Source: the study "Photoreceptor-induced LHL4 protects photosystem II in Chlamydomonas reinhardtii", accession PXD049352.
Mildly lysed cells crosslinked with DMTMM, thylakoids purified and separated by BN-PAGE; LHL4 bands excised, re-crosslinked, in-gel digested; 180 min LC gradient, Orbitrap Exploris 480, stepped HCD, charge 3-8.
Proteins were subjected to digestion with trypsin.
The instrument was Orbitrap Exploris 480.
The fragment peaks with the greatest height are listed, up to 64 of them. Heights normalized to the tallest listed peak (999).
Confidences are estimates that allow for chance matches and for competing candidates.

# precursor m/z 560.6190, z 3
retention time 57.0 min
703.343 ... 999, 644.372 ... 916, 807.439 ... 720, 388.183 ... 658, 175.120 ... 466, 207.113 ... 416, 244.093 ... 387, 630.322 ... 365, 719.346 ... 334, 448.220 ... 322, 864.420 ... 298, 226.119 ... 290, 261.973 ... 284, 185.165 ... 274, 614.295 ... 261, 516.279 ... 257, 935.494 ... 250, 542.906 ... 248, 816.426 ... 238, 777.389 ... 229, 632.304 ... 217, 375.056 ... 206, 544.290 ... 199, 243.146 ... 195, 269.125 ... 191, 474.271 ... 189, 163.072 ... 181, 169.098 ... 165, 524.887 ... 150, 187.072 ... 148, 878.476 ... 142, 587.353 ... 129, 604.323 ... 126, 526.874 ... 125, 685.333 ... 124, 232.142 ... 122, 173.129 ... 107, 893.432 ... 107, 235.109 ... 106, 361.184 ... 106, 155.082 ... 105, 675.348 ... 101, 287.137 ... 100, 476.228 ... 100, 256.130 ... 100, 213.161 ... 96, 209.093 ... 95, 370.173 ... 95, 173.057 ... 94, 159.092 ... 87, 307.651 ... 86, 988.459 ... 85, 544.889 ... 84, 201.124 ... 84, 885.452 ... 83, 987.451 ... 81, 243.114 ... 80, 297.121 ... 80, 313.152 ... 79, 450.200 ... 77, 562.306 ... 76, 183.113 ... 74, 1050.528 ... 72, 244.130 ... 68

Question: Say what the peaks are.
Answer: 163.072: y2, 388.183: y5, 516.279: y6, 630.322: y7, 777.389: y8, 864.420: y9, 448.220: b4, 632.304: b6, 703.343: b7, 816.426: b8, 1050.528: b10, 370.173: y5-H2O, 614.295: b6-H2O, 307.651: b6-H2O++, 685.333: b7-H2O, 885.452: b9-H2O, 675.348: a7, 226.119: internal PAG, 256.130: internal PSA, 313.152: internal PAGS

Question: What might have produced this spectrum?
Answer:
1. KFGDPSALSFNKPAGSG (confident, 99%)

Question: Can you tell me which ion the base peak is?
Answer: The peak at m/z 703.343 is b7: the first 7 residues (KFGDPSA), charge 1+.